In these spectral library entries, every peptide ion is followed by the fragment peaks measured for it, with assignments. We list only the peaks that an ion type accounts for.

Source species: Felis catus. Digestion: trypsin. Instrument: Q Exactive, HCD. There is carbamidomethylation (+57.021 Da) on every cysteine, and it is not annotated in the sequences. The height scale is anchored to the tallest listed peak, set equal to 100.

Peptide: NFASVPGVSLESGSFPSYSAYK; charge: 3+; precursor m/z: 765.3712
120.0810[82] imm(F)
129.1023[16] y1-H2O
136.0757[26] imm(Y)
147.1125[19] y1
155.0815[21] int(PG)
173.1286[19] int(SL-CO)
201.1233[13] int(SL)
234.1234[79] a2
254.1495[16] int(VPG)
262.1184[71] b2
333.1556[43] b3
341.1812[19] int(SVPG)
402.1768[44] b4-H2O
408.2011[24] y7 2+
420.1871[14] b4
468.2444[18] y4
501.2458[44] b5-H2O
583.3049[18] int(PGVSLE)
815.3923[100] y7
888.4285[13] y17 2+
962.4637[19] y8
1049.4961[14] y9
1106.5197[20] y10
1193.5426[31] y11
Match confidence: firm, 99%

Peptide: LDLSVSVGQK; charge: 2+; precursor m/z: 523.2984
101.0712[10] imm(Q)
129.1024[49] y1-H2O
130.0865[11] y1-NH3
147.1128[25] y1
159.1114[9] int(SV-CO)
187.1078[13] int(SV)
201.1232[87] a2
229.1180[100] b2
258.1449[11] y2-NH3
275.1711[9] y2
332.1928[55] y3
411.2236[12] b4-H2O
431.2610[25] y4
518.2928[61] y5
617.3624[56] y6
704.3931[98] y7
817.4777[62] y8
932.5037[42] y9
Match confidence: firm, 99%